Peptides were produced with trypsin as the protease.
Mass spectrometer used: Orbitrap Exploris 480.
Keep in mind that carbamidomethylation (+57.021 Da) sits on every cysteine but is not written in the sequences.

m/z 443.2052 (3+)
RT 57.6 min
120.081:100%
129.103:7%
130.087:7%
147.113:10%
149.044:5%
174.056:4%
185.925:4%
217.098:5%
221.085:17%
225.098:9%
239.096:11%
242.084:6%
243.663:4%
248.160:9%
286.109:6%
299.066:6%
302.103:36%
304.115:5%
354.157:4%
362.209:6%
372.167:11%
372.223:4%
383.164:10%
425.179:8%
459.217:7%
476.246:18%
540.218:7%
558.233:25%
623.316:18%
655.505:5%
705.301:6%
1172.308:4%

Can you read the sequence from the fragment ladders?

The precursor, m/z 443.2052 with charge state 3+, has neutral mass 1326.594 Da.

y ions: C-terminus first, starting mass water plus a proton (19.018):
y1 147.113: +128.095 = K
y2 248.160: +101.047 = T
y3 362.209: +114.049 = N
y4 476.246: +114.037 = N
y5 623.316: +147.070 = F
Remaining mass between the last y ion and MH+: 704.29 = a gap, left open

b ions read from the N-terminal end; the starting point is a proton (1.007):
b2 225.098: +224.091 = a gap that could be H + S
b3 372.167: +147.069 = F
b? 558.233: +186.066 = a gap that could be W, or A + D, or E + G
b? 705.301: +147.068 = F

So far the sequence reads [224.091 Da]F[186.066 Da]FFNNTK, with masses in place of the unread parts.

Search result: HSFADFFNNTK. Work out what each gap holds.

224.091: HS, 224.091 by calculation
186.066: AD, 186.064 by calculation
Whole peptide: calculated 1326.599 Da, measured 1326.594.

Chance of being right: 99%
Annotated peaks: {"147.11": "y1 +K", "248.16": "y2 +T", "362.21": "y3 +N", "476.25": "y4 +N", "623.32": "y5 +F", "225.10": "b2 +HS", "372.17": "b3 +F", "558.23": "b5 +AD", "705.30": "b6 +F", "129.10": "y1-H2O", "130.09": "y1-NH3", "459.22": "y4-NH3", "354.16": "b3-H2O", "540.22": "b5-H2O", "120.08": "F immonium"}